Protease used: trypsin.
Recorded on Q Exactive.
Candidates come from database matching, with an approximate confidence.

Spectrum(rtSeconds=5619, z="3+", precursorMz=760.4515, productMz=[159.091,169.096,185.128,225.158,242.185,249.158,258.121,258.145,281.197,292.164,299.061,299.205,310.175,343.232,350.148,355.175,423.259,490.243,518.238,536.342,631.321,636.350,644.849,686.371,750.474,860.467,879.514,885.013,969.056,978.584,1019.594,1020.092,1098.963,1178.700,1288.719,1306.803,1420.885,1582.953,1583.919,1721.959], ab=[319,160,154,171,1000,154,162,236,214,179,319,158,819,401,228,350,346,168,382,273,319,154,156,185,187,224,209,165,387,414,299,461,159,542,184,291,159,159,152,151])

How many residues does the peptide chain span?
The peptide is 19 residues long.

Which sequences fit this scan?
LKTPAWYLKSIVETILIYK
Match confidence: 99%
Competing matches: none found

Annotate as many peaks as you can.
immonium W 159.091
int(PA) 169.096
b2-NH3+ 225.158
b2+ 242.185
int(AW) 258.121
y2-H2O+ 292.164
y2+ 310.175
b3+ 343.232
int(WY) 350.148
int(PAW) 355.175
y3+ 423.259
int(PAWY) 518.238
y4+ 536.342
int(PAWYL) 631.321
y6+ 750.474
b7+ 860.467
y7+ 879.514
y14++ 885.013
y16++ 969.056
y8+ 978.584
y17++ 1019.594
y17++ 13C 1020.092
y10+ 1178.700
y11+ 1306.803
y13+ 1582.953